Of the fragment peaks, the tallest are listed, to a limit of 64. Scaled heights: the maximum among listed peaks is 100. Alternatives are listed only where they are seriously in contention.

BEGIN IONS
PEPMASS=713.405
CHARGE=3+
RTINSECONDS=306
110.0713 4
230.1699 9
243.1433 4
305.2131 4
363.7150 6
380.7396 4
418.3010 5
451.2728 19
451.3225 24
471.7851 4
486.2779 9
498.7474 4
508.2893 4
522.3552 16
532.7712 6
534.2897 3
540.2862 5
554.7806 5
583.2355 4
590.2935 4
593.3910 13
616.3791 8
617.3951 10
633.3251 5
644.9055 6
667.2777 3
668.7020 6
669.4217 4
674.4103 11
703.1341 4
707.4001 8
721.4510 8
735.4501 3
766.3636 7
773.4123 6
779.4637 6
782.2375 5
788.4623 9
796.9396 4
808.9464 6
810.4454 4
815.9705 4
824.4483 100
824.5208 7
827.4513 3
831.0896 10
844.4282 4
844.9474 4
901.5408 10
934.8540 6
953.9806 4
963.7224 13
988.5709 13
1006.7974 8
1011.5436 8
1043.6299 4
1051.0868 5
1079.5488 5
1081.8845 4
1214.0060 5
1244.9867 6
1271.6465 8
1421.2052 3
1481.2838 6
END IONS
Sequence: [TMTpro]-IAQGNLSNTDVQAAK[TMTpro]
Probability correct: 0.99
Theoretical neutral mass: 2137.1988 Da | Backbone bonds with an ion: 10 of 14 | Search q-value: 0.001 | Protein: Cytochrome b-c1 complex subunit 2, mitochondrial (UQCRC2, P22695) | Residues: 361-375 | Cleavage: one end was not made by the enzyme
Assignments: {"whole tag": 305.2131, "b1": 418.3010, "y1": 451.3225, "y2": 522.3552, "y3": 593.3910, "b3": 617.3951, "b4": 674.4103, "precursor-H2O+++": 707.4001, "y4": 721.4510, "b5": 788.4623, "b6": 901.5408, "b7": 988.5709}

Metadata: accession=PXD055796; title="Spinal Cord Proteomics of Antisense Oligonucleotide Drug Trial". Source species: Homo sapiens. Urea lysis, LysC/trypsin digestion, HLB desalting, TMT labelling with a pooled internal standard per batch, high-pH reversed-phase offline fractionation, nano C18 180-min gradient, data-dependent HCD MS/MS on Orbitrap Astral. Digestion enzyme: trypsin. Mass spectrometer Orbitrap Astral, fragmentation HCD.